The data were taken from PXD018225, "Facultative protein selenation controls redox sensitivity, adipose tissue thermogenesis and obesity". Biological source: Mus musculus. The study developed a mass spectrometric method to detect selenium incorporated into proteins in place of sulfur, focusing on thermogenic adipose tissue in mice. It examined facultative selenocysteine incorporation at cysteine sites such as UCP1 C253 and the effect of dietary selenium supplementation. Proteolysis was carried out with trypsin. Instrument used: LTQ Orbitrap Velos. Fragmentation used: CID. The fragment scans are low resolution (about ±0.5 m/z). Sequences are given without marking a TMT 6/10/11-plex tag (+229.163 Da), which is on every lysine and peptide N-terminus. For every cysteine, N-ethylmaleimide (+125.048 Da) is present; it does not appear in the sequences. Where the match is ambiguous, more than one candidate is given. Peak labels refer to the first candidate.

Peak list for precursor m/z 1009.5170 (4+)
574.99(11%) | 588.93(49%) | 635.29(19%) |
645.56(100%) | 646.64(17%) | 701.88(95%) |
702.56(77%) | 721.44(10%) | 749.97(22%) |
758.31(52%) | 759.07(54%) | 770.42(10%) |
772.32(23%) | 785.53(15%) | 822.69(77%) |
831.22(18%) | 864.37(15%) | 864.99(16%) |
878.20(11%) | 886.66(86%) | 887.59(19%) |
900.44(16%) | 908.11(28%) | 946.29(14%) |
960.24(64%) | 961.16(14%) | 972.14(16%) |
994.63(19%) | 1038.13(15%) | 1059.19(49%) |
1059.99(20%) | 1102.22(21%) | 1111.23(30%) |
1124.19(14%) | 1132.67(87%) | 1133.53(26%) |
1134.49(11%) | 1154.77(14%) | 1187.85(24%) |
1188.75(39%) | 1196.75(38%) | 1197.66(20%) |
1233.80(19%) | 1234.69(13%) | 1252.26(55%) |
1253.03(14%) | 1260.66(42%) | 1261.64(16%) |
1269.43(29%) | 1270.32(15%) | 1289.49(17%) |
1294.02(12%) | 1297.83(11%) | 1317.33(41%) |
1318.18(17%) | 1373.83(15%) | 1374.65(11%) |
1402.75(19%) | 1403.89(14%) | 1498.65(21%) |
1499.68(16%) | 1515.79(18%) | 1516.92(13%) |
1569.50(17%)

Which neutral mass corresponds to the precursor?
4034.039 Da. Working: subtract the proton mass 1.00728 from the m/z, then multiply by 4.

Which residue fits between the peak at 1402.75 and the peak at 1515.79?
Observed 113.04, residue mass 113.08, matched to leucine or isoleucine (L/I).

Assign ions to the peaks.
635.29 y5, 772.32 y6, 900.44 y7, 721.44 y12++, 1498.65 y13, 1569.50 y14, 785.53 y14++, 864.37 y16++, 908.11 y17++, 972.14 y18++, 1059.19 y20++, 1132.67 y21++, 1196.75 y22++, 1260.66 y23++, 1317.33 y24++, 1373.83 y25++, 588.93 b6++, 645.56 b7++, 1402.75 b8, 701.88 b8++, 1515.79 b9, 758.31 b9++, 822.69 b10++, 886.66 b11++, 960.24 b12++, 1111.23 b15++, 1154.77 b16++, 1233.80 b18++, 1269.43 b19++, 1297.83 b20++, 1403.89 b8 iso1, 1499.68 y13 iso1, 1516.92 b9 iso1

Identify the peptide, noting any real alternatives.
KLEMSELLLQQFSSQSSAAGGNEQLQHAMEER, probability 99%

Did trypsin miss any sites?
The count is 1, after K1.

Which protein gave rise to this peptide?
Golgin subfamily A member 2 (Golga2, Q921M4), residues 341 to 372.

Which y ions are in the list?
y5, y6, y7, y12, y13, y14, y16, y17, y18, y20, y21, y22, y23, y24 and y25.